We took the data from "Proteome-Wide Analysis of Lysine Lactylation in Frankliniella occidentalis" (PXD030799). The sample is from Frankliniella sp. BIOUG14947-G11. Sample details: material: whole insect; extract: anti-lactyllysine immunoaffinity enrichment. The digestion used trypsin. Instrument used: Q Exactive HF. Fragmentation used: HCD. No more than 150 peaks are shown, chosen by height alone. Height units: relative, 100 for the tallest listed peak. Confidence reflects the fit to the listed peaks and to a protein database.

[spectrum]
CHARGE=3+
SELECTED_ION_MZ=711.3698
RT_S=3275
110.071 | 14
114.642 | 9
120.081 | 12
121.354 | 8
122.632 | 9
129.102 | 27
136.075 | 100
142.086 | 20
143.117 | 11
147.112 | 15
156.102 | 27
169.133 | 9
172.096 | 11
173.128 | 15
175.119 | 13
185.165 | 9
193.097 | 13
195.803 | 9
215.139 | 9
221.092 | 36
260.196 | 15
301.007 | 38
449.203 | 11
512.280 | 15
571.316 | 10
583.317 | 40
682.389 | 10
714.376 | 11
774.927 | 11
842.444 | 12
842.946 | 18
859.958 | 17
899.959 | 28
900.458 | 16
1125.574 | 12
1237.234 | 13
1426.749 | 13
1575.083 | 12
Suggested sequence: YGLDGSITK(lac)DTNLVAHDLK, 70%
Marked peaks:
110.071: imm(H)
129.102: y1-H2O
136.075: imm(Y)
147.112: y1
193.097: a2
215.139: int(IT)
221.092: b2
260.196: y2
449.203: b4
512.280: y4
583.317: y5
682.389: y6
842.444: y15^2
842.946: y15^2+i
899.959: y16^2
900.458: y16^2+i
1125.574: y10
1426.749: y12